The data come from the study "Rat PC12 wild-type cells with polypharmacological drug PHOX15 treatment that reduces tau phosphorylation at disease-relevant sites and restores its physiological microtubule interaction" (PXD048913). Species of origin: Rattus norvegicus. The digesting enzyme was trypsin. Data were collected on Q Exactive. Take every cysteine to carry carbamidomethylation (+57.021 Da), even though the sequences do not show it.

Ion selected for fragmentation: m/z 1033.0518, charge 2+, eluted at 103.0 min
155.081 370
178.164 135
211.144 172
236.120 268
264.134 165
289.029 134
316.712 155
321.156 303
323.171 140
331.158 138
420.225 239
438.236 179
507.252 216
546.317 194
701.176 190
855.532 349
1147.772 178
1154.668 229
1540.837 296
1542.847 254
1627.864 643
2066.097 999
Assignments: 1627.864 y17, 155.081 b2, 855.532 y9, 321.156 b4-H2O, 1540.837 y16, 420.225 b5-H2O, 1154.668 y12, 507.252 b6-H2O, 546.317 y6, 438.236 b5, 211.144 internal-PL
Candidate: GPPSVSPAMSPTTPLVLGAASK
Certainty: highly likely, 90%
Mods: none; Monoisotopic mass: 2064.0925 Da; Error: -1.7 ppm; Share of listed intensity explained: 54%; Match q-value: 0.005; Protein: AMP deaminase 3 (Ampd3, O09178); Organism: Rattus norvegicus; Observed mass: 2064.089 Da; Residues whose order the peaks leave open: G1-P2, P3-V5, P7-S10, P11-T13, P14-V16, L17-K22